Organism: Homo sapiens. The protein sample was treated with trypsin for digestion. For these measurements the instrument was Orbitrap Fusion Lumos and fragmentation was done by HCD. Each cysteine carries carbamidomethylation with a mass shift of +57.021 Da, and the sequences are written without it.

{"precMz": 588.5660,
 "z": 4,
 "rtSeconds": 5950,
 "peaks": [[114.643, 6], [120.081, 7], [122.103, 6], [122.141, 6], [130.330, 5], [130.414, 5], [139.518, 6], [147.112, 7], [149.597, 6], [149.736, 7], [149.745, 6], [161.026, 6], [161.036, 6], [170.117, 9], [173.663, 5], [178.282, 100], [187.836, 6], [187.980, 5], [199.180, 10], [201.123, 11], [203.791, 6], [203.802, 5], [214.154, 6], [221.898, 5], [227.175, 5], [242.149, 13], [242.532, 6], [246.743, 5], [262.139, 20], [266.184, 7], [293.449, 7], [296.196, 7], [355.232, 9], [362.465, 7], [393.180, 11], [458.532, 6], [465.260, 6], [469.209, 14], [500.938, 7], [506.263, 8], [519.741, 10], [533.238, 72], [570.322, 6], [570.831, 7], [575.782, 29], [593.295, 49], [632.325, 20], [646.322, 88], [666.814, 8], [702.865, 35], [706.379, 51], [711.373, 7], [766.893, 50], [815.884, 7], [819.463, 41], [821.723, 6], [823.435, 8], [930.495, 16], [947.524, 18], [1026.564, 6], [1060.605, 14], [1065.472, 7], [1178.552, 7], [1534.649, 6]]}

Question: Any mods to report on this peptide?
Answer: Modifications to report: none.

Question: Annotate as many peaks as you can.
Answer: 147.112 (y1); 199.180 (LI-28 internal); 201.123 (IS internal); 214.154 (QL-28 internal); 227.175 (LI internal); 242.149 (QL internal); 262.139 (y2); 355.232 (QLI internal); 393.180 (y3); 465.260 (y8-18^2); 469.209 (b8^2); 506.263 (y4); 533.238 (b9^2); 593.295 (y5); 646.322 (b11^2); 702.865 (b12^2); 706.379 (y6); 766.893 (b13^2); 819.463 (y7); 823.435 (b14^2); 930.495 (y8-17); 947.524 (y8); 1060.605 (y9); 1065.472 (b9); 1178.552 (b10)

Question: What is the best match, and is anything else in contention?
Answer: HGDDLRQDQLILQIISLMDK - 99%

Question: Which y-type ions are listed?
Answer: y1, y2, y3, y4, y5, y6, y7, y8 and y9.

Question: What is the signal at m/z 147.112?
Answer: At m/z 147.112: y1, corresponding to the last residue (K), charge 1+.

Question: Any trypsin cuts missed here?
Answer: Yes: after R6 (1 in all).